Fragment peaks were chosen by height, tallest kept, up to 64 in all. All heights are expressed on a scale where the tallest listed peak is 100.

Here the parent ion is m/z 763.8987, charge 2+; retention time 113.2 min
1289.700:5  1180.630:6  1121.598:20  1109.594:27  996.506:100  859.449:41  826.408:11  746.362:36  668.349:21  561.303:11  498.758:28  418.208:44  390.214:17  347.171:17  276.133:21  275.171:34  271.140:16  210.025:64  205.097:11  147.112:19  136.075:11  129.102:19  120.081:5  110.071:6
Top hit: FGAAAIHIEDQVGAK
Conf.: near certain, 99%
Monoisotopic mass: 1525.7889 Da
Mass error: -4.0 ppm
Explained intensity: 79%
Cleavages seen: 9 of 14
Organism: Pseudomonas putida
Residues whose order the peaks leave open: F1-G2, E9-V12, G13-A14
Assigned peaks:
110.071 → imm H
120.081 → imm F
129.102 → y1-H2O
147.112 → y1
205.097 → b2
271.140 → int GAAA
275.171 → y3
276.133 → b3
347.171 → b4
390.214 → a5
418.208 → b5
498.758 → y9++
668.349 → b7
746.362 → y7
859.449 → y8
996.506 → y9
1109.594 → y10
1180.630 → y11

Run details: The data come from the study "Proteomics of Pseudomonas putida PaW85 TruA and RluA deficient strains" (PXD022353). The sample derives from Pseudomonas putida KT2440. Sample conditions: strain: PaW85 (KT2440 isogenic); material: whole cells; genotype: rluA deletion; medium: M9 glucose + casamino acids; time: mid-log phase. Proteolysis: trypsin. Measurements were performed with LTQ Orbitrap XL as the instrument.